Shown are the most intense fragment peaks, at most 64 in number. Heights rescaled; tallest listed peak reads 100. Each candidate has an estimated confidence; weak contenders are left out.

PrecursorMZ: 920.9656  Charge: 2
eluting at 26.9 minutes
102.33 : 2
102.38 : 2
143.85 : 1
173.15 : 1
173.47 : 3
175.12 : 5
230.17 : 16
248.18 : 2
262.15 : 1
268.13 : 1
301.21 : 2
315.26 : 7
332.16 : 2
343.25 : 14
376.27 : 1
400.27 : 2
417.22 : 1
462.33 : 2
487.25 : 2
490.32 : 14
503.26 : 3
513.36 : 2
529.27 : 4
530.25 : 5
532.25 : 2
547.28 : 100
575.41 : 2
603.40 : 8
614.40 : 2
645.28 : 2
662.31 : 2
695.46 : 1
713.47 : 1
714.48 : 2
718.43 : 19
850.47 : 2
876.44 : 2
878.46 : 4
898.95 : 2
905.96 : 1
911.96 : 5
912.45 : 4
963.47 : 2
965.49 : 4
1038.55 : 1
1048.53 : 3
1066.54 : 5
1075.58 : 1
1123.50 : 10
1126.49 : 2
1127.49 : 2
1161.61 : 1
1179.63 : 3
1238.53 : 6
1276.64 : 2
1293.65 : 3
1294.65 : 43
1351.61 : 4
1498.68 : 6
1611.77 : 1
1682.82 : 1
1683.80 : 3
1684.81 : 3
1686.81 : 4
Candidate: (tmt)-LFIDC(cam)STIDPTSSR
Probability correct: 99%
Molecular formula: C76[13C]4H130N19[15N]O27S; Mass error: -4.0 ppm; Explained intensity: 85%; Cleavages seen: 11 of 13
Peak identities:
175.12	y1
262.15	y2
547.28	y5
662.31	y6
876.44	y8
963.47	y9
1123.50	y10
1238.53	y11
1351.61	y12
1498.68	y13
343.25	b1
490.32	b2
603.40	b3
718.43	b4
878.46	b5
965.49	b6
1066.54	b7
1179.63	b8
1294.65	b9
332.16	y3-NH3
529.27	y5-H2O
530.25	y5-NH3
645.28	y6-NH3
1048.53	b7-H2O
1161.61	b8-H2O
1276.64	b9-H2O
315.26	a1
462.33	a2
575.41	a3
850.47	a5
1038.55	a7
911.96	precursor-H2O++
912.45	precursor-NH3++
230.17	tag ion

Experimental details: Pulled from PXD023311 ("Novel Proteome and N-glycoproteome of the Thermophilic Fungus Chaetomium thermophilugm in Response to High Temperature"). In terms of species, the sample is from Thermochaetoides thermophila. The proteins underwent trypsin digestion. Setup: Q Exactive Plus, HCD.